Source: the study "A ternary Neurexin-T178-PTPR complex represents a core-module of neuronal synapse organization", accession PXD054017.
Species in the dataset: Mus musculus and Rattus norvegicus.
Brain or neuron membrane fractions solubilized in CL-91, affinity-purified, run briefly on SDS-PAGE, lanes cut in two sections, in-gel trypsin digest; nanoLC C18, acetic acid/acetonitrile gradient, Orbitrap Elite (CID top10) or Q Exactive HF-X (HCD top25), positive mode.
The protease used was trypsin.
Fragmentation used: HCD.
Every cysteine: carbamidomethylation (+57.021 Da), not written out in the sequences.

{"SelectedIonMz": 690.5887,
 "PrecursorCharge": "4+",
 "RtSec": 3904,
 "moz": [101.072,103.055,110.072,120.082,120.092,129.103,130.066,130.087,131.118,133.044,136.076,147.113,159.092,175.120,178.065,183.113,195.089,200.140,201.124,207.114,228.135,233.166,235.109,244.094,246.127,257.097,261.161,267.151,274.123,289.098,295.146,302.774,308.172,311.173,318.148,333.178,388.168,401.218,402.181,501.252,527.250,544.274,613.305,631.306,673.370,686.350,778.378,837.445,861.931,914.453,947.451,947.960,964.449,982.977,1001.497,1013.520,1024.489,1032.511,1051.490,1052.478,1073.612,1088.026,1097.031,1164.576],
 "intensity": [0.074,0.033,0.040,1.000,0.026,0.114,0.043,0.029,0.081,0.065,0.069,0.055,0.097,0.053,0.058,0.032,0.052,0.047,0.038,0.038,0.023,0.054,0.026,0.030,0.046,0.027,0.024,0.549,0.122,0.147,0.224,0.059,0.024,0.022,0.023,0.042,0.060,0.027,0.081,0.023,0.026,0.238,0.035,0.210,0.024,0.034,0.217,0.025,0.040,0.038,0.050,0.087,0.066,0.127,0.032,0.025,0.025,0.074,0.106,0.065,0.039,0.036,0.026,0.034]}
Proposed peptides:
1. FFLCQVAGDAKDKDISWFSPNGEK - almost certain
Calculated mass: 2758.3061 Da; Explained intensity: 81%; Bonds covered: 12 of 23; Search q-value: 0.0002; Measured neutral mass: 2758.326 Da
Annotated peaks: 147.113 [y1], 333.178 [y3], 544.274 [y5], 631.306 [y6], 778.378 [y7], 964.449 [y8], 1051.490 [y9], 1164.576 [y10], 947.451 [y17(2+)], 982.977 [y18(2+)], 1032.511 [y19(2+)], 295.146 [b2], 129.103 [y1-H2O], 130.087 [y1-NH3], 527.250 [y5-NH3], 1088.026 [y20-NH3(2+)], 267.151 [a2], 183.113 [int IS-H2O], 200.140 [int AK], 201.124 [int IS], 207.114 [int FS-CO], 228.135 [int QV], 233.166 [int FL-CO], 235.109 [int FS], 244.094 [int AGD], 246.127 [int LC-CO], 261.161 [int FL], 274.123 [int LC], 289.098 [int CQ], 388.168 [int CQV], 402.181 [int LCQ], 501.252 [int LCQV], 101.072 [Imm-Q], 120.082 [Imm-F], 133.044 [Imm-C(cam)], 159.092 [Imm-W], 947.960 [y17(2+) 13C]